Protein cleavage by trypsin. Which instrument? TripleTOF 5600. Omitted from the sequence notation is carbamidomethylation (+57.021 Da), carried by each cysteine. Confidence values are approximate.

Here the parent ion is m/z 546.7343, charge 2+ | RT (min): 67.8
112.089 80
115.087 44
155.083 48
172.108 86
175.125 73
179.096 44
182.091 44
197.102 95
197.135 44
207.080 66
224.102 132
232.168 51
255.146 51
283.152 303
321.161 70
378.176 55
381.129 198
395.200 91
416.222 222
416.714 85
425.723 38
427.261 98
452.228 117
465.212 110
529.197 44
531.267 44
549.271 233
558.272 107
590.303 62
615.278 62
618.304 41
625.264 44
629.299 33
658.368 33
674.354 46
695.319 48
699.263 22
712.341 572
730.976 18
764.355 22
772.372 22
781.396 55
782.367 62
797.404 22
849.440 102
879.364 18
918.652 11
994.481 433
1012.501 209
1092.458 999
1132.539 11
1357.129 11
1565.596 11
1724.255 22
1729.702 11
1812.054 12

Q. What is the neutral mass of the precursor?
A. Neutral mass: 1091.454 Da; formula: (m/z − 1.00728) × 2.

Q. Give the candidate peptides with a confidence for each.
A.
1) GRS(+79.97)PGYGRY - 99%

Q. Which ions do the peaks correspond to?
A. {"1092.458": "precursor", "712.341": "y6", "283.152": "b3-H3PO4", "381.129": "b3", "558.272": "y4", "197.102": "b2-NH3", "395.200": "y3", "321.161": "y2-NH3", "615.278": "y5", "378.176": "y3-NH3", "695.319": "y6-NH3", "531.267": "int PGYGR"}

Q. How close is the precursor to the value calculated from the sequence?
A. Theoretical m/z 546.7348; mass error -0.8 ppm.

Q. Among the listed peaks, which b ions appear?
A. b3.